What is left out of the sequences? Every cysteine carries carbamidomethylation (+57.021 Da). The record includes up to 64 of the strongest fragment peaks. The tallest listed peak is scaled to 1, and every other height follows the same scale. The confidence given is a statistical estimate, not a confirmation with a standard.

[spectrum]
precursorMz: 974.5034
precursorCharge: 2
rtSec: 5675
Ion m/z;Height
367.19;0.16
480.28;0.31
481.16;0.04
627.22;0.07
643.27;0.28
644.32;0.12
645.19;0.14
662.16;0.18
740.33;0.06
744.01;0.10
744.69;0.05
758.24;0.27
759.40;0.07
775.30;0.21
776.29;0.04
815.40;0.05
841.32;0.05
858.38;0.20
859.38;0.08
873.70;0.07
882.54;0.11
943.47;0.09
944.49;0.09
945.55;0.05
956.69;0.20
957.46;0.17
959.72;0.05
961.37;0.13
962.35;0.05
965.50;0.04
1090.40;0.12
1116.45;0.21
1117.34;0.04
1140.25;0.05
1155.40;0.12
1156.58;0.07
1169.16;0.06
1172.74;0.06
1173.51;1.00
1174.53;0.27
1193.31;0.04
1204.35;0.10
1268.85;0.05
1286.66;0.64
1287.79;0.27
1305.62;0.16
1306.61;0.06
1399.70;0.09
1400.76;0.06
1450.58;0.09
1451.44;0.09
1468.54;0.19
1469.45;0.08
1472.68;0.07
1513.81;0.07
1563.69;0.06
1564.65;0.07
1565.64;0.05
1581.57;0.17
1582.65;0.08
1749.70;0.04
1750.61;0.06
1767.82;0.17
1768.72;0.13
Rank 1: ALYSNILGEENTYLWR(+6) (99%)
Precursor mass error: +4.6 ppm | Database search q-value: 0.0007 | Species: Mus musculus | Measured neutral mass: 1946.992 Da | Order not shown by the fragments: A1-L2, Y3-S4
Marked peaks: {"y2": 367.19, "y3": 480.28, "y3+i": 481.16, "y4": 643.27, "b6-NH3": 645.19, "b6": 662.16, "b7-NH3": 758.24, "b7-NH3+i": 759.40, "b7": 775.30, "b7+i": 776.29, "b8-NH3": 815.40, "y6-NH3": 841.32, "y6": 858.38, "y6+i": 859.38, "y14(2+)": 882.54, "b9-H2O": 943.47, "b9": 961.37, "b9+i": 962.35, "parent-H2O(2+)": 965.50, "b10": 1090.40, "y8": 1116.45, "y8+i": 1117.34, "y9-H2O": 1155.40, "y9": 1173.51, "y9+i": 1174.53, "b11": 1204.35, "y10": 1286.66, "y10+i": 1287.79, "b12": 1305.62, "b12+i": 1306.61, "y11": 1399.70, "y11+i": 1400.76, "b13-H2O": 1450.58, "b13-NH3": 1451.44, "b13": 1468.54, "b13+i": 1469.45, "y12": 1513.81, "b14-H2O": 1563.69, "b14-NH3": 1564.65, "b14-NH3+i": 1565.64, "b14": 1581.57, "b14+i": 1582.65, "b15-H2O": 1749.70, "b15-NH3": 1750.61, "b15": 1767.82, "b15+i": 1768.72}

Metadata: Sample species: Mus musculus. Recorded for this sample: strain: TtT/GF; material: cultured cells; silac mix: vehicle (light) and SB431542 TGFβ receptor I inhibitor (heavy); fraction: fraction 5. Protease for the digest: trypsin. Instrument for these spectra: LTQ Orbitrap. Low-resolution MS/MS; allow 0.5 m/z on fragment masses.